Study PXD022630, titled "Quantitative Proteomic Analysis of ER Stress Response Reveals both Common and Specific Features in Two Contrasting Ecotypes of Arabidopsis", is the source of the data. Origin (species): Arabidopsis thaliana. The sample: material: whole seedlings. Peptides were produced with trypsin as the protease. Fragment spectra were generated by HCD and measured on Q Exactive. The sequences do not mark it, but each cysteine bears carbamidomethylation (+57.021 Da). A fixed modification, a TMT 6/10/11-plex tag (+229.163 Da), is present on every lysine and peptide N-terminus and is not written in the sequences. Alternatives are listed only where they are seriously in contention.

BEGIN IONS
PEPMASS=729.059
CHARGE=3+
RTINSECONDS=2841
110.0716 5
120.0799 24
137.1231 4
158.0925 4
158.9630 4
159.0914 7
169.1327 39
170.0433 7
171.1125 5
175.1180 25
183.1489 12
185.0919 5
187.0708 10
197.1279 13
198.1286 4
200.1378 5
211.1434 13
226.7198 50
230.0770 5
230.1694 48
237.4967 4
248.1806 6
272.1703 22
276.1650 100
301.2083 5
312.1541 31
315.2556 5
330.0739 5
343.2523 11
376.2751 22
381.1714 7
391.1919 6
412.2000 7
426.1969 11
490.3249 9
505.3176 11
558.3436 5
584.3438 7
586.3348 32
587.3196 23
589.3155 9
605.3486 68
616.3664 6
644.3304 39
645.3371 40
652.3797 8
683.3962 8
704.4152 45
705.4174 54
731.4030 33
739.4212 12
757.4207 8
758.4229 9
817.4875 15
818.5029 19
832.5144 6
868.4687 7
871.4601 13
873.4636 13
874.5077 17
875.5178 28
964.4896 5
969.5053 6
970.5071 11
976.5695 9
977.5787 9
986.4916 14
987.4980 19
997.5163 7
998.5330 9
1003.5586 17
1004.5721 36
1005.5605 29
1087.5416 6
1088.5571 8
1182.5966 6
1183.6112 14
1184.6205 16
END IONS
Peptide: IFN[Deamidated]VLGEPVDNLGPVDTR (secure, 99%)
PTMs: deamidation on N3 | Chemical formula: C95[13C]4H158N23[15N]O31 | Intensity explained: 43% | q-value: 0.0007 | Neutral mass: 2184.155 Da | Order not shown by the fragments: P8-V9, P14-V15
Interpreted peaks:
120.0799: Imm-F
158.0925: y1-NH3
175.1180: y1
230.1694: cleaved tag
276.1650: y2
312.1541: int. PVD
315.2556: a1
343.2523: b1
391.1919: y3
426.1969: int. PVDN
490.3249: b2
587.3196: y5
605.3486: b3
644.3304: y6
704.4152: b4
739.4212: y7-H2O
757.4207: y7
817.4875: b5
871.4601: y8
874.5077: b6
986.4916: y9
1003.5586: b7
1182.5966: y11